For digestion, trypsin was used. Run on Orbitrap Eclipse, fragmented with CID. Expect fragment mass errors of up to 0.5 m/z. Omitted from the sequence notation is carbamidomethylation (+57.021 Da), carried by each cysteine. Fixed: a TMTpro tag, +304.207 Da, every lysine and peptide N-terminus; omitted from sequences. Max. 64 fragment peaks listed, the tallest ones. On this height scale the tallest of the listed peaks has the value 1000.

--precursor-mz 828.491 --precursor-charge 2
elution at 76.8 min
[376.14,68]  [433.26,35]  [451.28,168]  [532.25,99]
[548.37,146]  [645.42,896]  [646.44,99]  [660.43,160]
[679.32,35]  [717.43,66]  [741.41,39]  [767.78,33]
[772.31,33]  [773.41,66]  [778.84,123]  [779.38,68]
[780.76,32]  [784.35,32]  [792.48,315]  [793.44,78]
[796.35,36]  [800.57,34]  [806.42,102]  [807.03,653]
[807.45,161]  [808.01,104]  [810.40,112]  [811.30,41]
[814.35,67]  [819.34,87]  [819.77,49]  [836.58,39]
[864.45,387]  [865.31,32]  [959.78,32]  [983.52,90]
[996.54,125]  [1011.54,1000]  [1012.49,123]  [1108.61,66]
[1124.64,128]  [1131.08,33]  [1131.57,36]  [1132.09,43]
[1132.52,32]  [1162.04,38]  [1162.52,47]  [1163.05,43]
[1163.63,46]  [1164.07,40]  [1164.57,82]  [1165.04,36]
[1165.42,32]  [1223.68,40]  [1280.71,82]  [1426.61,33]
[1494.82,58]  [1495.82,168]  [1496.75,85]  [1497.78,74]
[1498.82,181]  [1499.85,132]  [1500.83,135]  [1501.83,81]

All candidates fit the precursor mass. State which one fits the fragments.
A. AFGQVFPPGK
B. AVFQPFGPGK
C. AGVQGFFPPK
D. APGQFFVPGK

C, i.e. AGVQGFFPPK.

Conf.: very high
Explained peaks: 376.14 b1, 451.28 y1, 532.25 b3, 548.37 y2, 645.42 y3, 646.44 y3+i, 660.43 b4, 717.43 b5, 792.48 y4, 793.44 y4+i, 819.34 parent-H2O^2, 836.58 a6, 864.45 b6, 865.31 b6+i, 983.52 a7, 996.54 y6, 1011.54 b7, 1012.49 b7+i, 1108.61 b8, 1124.64 y7, 1223.68 y8, 1280.71 y9